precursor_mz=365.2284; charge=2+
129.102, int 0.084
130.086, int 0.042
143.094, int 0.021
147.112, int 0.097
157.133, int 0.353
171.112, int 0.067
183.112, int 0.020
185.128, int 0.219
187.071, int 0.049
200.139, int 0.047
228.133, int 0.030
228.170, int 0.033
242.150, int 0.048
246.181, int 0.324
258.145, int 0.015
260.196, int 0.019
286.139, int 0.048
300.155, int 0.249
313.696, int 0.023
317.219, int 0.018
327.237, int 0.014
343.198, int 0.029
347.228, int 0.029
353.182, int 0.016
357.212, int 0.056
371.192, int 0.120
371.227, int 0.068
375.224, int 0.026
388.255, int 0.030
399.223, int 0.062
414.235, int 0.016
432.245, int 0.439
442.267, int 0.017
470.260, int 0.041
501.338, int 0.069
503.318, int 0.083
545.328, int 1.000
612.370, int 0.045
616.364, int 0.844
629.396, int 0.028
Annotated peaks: 147.112 (y1 +K) | 246.181 (y2 +V) | 375.224 (y3 +E) | 432.245 (y4 +G) | 545.328 (y5 +L) | 616.364 (y6 +A) | 185.128 (b2 +LA) | 129.102 (y1-H2O) | 130.086 (y1-NH3) | 228.170 (y2-H2O) | 357.212 (y3-H2O) | 414.235 (y4-H2O) | 157.133 (a2) | 171.112 (internal-LG) | 187.071 (internal-GE) | 242.150 (internal-ALG) | 286.139 (internal-GEV) | 300.155 (internal-LGE) | 371.192 (internal-ALGE) | 399.223 (internal-LGEV)
First choice: LALGEVK
Reliability: tentative, 50%
Other possibilities: IALGEVK - tentative, 50%
Neutral mass: 728.442 Da

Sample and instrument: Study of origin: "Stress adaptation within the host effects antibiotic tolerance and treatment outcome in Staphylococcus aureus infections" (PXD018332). Organism: Staphylococcus aureus. Insoluble protein fraction digested with trypsin by microwave-assisted digestion (60°C, 30 min), dried, dissolved in 0.1% formic acid; nanoAcquity UPLC coupled to Q Exactive, HCD fragmentation. Conditions of this sample: extract: insoluble protein fraction, trypsin digest. Protein cleavage by trypsin. Spectra from Q Exactive.